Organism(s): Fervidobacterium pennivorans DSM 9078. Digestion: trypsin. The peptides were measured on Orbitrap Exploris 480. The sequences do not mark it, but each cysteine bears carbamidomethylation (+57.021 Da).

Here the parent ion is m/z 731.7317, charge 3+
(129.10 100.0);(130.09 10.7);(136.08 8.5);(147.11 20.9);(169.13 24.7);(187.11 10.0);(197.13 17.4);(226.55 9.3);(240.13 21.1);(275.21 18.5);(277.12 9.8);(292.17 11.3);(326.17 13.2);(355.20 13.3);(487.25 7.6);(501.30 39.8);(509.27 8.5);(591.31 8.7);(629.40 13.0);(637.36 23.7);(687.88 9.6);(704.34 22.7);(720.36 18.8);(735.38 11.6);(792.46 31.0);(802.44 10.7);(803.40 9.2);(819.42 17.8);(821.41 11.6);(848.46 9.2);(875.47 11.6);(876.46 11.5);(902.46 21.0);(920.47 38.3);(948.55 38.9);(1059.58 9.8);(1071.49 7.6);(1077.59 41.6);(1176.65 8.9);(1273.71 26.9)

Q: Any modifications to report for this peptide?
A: No, none.

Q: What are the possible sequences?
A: VSEKFEVTPVEGVYKPEKK (prob. 0.99)

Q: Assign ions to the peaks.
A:
129.10 → y1-H2O
130.09 → y1-NH3
136.08 → imm Y
147.11 → y1
169.13 → int. PV-CO
187.11 → b2
197.13 → int. PV
275.21 → y2
277.12 → int. FE
292.17 → int. YK
326.17 → int. PVE
355.20 → int. KPE
501.30 → y4
509.27 → b9²⁺
591.31 → b5
629.40 → y5
637.36 → y11²⁺
687.88 → y12²⁺
720.36 → b6
792.46 → y6
819.42 → b7
875.47 → y15²⁺
902.46 → b8-H2O
920.47 → b8
948.55 → y8
1059.58 → y9-H2O
1077.59 → y9
1176.65 → y10
1273.71 → y11

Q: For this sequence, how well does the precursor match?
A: Calculated m/z: 731.7316; error: +0.2 ppm.

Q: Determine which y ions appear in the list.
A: y1, y2, y4, y5, y6, y8, y9, y10, y11, y12 and y15.

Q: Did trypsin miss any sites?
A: Missed cleavages: 2; C-terminal to K4 and K18.

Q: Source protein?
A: DUF1015 domain-containing protein (Ferpe_0324, H9UAC2), residues 273 to 291.